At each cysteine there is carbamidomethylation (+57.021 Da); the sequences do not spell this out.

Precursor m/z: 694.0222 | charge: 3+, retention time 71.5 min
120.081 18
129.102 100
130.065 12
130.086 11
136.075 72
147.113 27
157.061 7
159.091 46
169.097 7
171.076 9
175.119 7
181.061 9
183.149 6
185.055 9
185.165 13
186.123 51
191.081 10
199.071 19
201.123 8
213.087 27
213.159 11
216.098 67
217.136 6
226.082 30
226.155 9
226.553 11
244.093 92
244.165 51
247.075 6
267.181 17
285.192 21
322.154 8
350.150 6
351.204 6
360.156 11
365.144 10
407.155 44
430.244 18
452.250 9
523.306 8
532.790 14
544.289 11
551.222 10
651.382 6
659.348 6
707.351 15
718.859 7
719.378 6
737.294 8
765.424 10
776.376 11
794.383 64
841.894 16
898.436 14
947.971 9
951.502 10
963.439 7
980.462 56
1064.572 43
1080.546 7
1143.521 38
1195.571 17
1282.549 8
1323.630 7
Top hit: GKVIMDLQDEWNKATGFK 99%
Mods: none | Monoisotopic mass: 2079.0459 Da | Error: -0.5 ppm | Matched intensity: 34% | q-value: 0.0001 | Species: Fervidobacterium pennivorans
Fragment ions:
imm. F: 120.08
y1-H2O: 129.10
y1-NH3: 130.09
y1: 147.11
imm. W: 159.09
b2-NH3: 169.10
b2: 186.12
b3-H2O: 267.18
b3: 285.19
y3: 351.20
internal IMD: 360.16
y4: 452.25
y6: 651.38
y12^2: 718.86
y7: 765.42
y13^2: 776.38
y14^2: 841.89
y15^2: 898.44
y16^2: 947.97
y8: 951.50
y9: 1080.55
y10: 1195.57
y11: 1323.63
Apparently also in the isolation window: NEYWSYNWPK/2 at m/z 693.81, with b2 244.09, y2 244.17, b3 407.16, y3 430.24, y4 544.29, y5 707.35, y6 794.38, y7 980.46, y8 1143.52

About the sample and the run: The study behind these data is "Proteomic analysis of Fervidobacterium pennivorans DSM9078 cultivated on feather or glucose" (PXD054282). Sample origin: Fervidobacterium pennivorans DSM 9078. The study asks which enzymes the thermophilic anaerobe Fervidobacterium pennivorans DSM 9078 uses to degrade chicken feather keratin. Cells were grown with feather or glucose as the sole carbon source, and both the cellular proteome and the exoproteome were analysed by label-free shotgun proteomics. Sample conditions: strain: DSM 9078; genome: CP003260. Cleavage enzyme: trypsin. Source instrument: Orbitrap Exploris 480.